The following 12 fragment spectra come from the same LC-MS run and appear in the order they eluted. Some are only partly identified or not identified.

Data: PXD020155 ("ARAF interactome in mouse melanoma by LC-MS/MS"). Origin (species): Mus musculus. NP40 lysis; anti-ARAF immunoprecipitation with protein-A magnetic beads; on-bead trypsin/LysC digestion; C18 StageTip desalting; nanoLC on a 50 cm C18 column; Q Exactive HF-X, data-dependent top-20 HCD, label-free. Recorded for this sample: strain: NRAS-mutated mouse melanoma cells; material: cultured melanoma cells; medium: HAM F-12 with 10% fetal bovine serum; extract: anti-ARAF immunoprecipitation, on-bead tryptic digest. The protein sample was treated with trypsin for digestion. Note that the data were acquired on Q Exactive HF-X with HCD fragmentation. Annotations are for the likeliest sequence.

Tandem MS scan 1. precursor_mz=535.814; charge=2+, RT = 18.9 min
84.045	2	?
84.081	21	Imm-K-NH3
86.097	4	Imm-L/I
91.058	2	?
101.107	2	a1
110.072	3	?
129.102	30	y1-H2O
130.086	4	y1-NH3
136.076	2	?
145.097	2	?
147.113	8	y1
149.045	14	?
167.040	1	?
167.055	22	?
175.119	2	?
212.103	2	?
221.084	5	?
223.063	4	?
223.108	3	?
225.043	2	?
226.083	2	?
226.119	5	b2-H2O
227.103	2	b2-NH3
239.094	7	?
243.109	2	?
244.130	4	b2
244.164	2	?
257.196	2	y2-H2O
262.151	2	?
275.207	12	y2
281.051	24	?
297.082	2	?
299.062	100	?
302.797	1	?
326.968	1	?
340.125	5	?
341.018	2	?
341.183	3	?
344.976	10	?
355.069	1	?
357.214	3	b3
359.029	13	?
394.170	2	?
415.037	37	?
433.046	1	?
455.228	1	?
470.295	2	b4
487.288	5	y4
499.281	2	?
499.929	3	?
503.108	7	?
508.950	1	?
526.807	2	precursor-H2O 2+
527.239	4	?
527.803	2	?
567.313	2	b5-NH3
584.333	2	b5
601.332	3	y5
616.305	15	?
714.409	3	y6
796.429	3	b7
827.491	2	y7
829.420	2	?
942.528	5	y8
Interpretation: KDIINPDKK
Probability: 0.99

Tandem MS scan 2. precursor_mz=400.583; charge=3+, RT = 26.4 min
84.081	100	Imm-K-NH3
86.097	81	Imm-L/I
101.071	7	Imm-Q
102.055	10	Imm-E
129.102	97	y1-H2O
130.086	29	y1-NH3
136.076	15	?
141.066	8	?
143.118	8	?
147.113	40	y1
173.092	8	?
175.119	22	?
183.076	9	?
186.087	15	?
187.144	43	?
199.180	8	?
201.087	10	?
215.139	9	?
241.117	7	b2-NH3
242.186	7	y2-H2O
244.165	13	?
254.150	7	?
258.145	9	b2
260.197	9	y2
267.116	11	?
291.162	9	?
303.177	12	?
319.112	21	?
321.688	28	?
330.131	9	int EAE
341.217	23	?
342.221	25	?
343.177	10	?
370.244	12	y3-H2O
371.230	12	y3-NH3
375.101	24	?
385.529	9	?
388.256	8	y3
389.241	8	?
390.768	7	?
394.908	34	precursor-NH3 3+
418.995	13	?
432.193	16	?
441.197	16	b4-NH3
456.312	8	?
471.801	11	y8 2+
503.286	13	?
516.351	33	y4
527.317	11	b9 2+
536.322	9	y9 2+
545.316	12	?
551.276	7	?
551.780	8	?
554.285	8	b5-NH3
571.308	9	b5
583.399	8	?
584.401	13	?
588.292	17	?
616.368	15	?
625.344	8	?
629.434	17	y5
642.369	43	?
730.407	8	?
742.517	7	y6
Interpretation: KEAEIIKQLK
Probability: 0.99

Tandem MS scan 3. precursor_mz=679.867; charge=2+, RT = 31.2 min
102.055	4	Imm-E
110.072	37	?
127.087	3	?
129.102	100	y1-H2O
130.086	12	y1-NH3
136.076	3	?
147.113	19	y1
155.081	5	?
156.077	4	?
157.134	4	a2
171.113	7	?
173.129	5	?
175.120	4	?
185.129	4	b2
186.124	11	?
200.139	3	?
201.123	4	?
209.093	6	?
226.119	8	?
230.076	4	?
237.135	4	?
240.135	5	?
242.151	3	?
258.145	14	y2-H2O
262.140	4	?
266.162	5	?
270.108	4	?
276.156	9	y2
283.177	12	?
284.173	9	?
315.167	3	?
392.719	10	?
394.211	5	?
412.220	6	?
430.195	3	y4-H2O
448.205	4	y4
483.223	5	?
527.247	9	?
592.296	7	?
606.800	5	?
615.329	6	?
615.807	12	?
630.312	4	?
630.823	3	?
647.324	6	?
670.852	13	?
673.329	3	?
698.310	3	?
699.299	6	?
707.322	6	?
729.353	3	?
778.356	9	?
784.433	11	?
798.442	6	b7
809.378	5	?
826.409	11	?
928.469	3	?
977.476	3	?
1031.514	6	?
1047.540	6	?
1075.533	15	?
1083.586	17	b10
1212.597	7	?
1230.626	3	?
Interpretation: ALIRSQELGDEK
Probability: 0.90

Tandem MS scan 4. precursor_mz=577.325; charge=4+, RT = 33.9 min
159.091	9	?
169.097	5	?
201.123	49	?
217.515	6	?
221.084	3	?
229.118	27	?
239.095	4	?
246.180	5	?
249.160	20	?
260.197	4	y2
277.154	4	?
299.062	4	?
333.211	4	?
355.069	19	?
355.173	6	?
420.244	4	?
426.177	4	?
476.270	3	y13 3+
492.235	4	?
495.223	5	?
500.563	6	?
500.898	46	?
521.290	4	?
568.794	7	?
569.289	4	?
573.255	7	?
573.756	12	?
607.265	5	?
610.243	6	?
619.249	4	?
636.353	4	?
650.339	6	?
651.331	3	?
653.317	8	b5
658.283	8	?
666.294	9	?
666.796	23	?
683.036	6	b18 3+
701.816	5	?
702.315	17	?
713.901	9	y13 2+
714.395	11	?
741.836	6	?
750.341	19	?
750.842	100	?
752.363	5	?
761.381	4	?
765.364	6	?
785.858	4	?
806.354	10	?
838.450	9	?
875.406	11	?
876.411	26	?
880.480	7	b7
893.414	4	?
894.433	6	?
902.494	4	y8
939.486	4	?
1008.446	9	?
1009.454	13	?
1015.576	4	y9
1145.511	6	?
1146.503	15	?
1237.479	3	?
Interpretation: IMHRDVKPSNILVNSRGEIK
Probability: 0.90
Probably co-isolated: VEPAWHDQDETSSVK, 3+, precursor 576.60. Ions: b2 229.118, y2 246.180, y3 333.211, y4 420.244, y5 521.290, y7 765.364, y8 893.414, y9 1008.446, y10 1145.511

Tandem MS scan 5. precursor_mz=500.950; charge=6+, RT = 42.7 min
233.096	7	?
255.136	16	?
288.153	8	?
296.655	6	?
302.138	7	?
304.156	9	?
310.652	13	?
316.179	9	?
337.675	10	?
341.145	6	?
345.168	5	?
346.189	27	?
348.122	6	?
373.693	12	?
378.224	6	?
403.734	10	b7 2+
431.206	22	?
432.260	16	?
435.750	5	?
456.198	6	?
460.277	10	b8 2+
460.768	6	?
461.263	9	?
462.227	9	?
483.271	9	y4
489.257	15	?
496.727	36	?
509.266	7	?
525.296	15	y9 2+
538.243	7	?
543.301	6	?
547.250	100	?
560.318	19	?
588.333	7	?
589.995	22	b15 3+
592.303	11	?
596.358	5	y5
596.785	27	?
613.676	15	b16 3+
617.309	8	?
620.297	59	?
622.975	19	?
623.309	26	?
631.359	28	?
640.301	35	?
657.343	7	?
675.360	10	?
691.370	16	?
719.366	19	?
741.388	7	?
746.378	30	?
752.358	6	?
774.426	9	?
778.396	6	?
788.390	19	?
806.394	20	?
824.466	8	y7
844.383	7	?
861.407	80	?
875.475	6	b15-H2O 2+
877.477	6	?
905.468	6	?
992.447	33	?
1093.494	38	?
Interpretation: RIVTHAQLLEQHRGQALPQDLLHQAK
Probability: 0.90
Probably co-isolated: MGRFQVSVTMDDAQKER, 4+, precursor 500.24. Ions: y3 432.260, y4 560.318, b5 620.297, y5 631.359, b6 719.366, y6 746.378, y7 861.407, b8 905.468, y8 992.447, y9 1093.494

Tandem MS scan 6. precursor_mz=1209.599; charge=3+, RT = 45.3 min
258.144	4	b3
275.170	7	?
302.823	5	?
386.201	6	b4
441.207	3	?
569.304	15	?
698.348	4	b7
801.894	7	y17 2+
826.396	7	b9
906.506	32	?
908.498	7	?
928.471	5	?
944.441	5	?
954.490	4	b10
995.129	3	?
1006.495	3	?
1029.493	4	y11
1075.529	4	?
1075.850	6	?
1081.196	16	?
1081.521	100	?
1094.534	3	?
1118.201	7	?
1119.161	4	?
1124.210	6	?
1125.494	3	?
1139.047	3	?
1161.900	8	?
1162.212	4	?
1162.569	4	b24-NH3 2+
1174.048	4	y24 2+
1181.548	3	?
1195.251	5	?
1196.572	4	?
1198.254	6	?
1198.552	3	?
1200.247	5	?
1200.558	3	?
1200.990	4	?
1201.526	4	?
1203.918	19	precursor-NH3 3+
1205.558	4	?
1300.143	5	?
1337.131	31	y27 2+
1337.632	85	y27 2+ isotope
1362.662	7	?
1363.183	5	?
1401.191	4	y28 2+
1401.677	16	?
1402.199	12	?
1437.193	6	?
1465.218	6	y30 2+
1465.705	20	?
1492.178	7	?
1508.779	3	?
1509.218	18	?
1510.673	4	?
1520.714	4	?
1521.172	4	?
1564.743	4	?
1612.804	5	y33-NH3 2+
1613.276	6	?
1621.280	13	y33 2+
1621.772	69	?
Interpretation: GSLQPQSGAKPTQASATWVEGTASTRPPSSSTGPGSR
Probability: 0.60

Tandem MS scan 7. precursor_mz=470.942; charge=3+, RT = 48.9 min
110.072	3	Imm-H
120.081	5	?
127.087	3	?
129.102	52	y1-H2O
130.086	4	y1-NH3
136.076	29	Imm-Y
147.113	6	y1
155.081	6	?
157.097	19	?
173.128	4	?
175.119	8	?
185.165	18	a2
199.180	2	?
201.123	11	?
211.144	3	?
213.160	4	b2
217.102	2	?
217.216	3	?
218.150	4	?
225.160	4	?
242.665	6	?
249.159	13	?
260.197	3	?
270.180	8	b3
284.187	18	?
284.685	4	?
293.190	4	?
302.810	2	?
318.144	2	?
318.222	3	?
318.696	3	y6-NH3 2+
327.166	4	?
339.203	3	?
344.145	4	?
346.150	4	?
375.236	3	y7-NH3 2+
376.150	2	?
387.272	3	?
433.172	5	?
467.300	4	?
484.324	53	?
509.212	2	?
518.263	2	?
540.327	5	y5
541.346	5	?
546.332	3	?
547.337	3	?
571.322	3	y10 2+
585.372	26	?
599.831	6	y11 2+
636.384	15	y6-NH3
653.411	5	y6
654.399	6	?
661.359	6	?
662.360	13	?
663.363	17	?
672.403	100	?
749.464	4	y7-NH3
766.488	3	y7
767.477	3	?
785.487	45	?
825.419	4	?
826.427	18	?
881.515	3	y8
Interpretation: LVGPYDILAGKHK
Probability: 0.99
Probably co-isolated: GVISTPVIR, 2+, precursor 471.29. Ions: b2 157.097, y1 175.119, y3 387.272, y4 484.324, y5 585.372, y6 672.403, y7 785.487

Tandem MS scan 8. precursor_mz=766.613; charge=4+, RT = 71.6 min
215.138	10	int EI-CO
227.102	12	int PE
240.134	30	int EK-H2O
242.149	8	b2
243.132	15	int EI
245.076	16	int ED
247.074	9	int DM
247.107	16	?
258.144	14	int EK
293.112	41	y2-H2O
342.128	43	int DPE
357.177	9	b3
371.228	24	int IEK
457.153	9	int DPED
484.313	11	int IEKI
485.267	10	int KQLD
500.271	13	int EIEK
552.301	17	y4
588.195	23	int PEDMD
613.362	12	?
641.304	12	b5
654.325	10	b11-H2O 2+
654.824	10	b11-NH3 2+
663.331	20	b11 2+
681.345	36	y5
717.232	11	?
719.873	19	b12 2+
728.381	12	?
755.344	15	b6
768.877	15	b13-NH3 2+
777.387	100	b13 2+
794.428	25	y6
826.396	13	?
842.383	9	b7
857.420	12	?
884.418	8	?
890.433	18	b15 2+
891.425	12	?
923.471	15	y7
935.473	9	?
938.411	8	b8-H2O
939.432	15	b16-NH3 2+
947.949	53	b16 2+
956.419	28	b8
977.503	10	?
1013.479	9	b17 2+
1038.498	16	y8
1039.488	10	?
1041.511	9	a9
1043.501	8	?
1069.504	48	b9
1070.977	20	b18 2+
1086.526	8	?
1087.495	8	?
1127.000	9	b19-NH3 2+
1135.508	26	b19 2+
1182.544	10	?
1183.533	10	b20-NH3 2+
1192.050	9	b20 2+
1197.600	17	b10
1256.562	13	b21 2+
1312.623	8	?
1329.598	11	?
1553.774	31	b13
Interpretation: IQDHFNSNIKQLDPEDMDEIEKIEY
Probability: 0.99

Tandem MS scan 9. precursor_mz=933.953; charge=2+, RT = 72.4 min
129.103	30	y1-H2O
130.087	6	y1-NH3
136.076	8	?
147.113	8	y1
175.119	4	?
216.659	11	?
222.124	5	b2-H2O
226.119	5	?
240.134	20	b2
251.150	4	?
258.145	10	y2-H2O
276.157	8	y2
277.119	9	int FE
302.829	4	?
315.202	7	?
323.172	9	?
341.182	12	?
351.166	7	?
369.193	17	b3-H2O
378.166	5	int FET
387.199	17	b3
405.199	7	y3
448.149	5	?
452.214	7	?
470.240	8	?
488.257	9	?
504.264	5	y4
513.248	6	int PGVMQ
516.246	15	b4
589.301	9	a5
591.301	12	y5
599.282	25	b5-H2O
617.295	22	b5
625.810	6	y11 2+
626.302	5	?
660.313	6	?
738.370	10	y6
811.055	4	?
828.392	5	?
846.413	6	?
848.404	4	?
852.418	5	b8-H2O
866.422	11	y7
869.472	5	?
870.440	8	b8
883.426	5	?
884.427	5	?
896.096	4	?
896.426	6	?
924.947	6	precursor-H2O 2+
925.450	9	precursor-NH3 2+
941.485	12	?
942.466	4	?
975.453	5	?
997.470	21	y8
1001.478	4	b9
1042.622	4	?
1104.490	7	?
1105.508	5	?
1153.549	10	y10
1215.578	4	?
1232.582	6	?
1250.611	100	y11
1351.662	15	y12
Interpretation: [Gln->pyro-Glu]-QKFETPGVMQFSVEEK
Probability: 0.99

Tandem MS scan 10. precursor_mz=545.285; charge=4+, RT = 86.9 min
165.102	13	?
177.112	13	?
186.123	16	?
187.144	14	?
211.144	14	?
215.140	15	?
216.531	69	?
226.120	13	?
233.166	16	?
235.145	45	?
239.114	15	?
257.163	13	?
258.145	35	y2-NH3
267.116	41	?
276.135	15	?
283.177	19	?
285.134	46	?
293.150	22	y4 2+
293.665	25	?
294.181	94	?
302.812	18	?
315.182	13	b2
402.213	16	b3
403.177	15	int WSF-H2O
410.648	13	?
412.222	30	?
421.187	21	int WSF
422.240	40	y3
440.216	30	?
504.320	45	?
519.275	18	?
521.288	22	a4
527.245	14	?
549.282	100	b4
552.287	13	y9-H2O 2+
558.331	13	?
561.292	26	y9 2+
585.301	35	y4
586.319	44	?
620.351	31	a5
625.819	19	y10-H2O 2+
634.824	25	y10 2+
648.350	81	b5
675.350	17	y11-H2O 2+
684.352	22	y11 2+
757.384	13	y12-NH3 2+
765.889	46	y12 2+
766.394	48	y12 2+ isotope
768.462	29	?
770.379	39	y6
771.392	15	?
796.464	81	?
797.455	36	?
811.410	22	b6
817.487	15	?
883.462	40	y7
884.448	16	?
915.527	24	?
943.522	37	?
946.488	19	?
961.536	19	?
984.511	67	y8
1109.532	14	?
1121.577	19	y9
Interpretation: KWSFVYVFHTLGQYFQK
Probability: 0.99

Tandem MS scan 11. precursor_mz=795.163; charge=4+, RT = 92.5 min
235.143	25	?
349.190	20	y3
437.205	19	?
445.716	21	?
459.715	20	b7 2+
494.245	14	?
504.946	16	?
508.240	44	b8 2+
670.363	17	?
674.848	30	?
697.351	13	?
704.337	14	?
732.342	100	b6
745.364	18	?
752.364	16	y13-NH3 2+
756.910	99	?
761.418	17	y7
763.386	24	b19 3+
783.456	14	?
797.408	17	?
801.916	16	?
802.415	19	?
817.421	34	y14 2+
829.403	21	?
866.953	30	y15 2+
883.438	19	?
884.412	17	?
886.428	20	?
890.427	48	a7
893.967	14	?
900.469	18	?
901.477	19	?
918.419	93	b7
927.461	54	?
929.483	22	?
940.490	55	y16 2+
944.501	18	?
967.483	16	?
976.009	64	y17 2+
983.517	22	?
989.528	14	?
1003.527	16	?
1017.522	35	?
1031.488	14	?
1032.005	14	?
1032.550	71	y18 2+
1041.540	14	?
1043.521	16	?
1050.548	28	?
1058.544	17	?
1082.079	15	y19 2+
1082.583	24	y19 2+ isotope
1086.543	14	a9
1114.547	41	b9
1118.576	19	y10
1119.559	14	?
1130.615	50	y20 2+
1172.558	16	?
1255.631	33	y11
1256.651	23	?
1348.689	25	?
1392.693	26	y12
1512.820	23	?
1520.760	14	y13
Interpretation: GERNFQWPVLAFVIQHHDLEGLEIAMK
Probability: 0.99

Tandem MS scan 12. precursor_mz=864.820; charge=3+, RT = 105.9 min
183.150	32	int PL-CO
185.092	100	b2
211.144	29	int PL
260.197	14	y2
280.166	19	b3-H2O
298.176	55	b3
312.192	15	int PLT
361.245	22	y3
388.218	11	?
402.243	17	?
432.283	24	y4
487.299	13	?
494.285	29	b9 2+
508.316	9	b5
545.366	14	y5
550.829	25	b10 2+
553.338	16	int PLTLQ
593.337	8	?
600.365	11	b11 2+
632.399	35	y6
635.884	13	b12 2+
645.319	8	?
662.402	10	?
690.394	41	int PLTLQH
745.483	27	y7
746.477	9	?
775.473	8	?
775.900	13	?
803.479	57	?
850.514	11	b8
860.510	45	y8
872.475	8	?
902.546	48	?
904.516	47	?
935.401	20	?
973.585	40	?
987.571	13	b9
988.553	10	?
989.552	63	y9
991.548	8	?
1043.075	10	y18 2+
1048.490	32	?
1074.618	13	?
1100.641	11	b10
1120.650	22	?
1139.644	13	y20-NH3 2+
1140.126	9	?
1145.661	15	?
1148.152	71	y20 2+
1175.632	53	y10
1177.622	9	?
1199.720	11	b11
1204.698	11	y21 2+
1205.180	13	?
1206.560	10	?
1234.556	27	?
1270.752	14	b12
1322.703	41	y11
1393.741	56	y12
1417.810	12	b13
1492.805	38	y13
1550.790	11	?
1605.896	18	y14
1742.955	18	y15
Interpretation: SPLPLTLQHLVAFWEDISLATIK
Probability: 0.99